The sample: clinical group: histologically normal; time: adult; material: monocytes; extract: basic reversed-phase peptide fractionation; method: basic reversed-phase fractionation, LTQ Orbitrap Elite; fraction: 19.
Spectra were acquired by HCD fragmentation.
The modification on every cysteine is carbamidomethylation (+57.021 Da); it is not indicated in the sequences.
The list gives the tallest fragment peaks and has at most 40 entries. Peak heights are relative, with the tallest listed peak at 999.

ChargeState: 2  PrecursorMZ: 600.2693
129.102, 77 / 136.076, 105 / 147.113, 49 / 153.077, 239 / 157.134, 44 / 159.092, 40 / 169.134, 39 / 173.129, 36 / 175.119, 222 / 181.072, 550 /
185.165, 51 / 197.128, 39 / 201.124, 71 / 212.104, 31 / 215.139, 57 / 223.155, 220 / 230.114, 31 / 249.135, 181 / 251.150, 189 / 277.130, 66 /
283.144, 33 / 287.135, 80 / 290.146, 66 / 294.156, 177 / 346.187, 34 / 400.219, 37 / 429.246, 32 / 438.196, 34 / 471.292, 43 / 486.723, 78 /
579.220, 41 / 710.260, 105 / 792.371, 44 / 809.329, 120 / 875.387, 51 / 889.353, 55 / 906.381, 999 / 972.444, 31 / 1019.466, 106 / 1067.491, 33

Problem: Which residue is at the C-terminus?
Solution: Arginine [R].

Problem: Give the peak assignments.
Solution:
a1: 153.077
int(PV-28): 169.134
y1: 175.119
b1: 181.072
int(PV): 197.128
y2: 290.146
b2: 294.156
y4: 579.220
y5: 710.260
y6: 809.329
y7-17: 889.353
y7: 906.381
y8: 1019.466

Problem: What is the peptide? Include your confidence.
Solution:
1) [Carbamyl]-HLPVMCEDR - near certain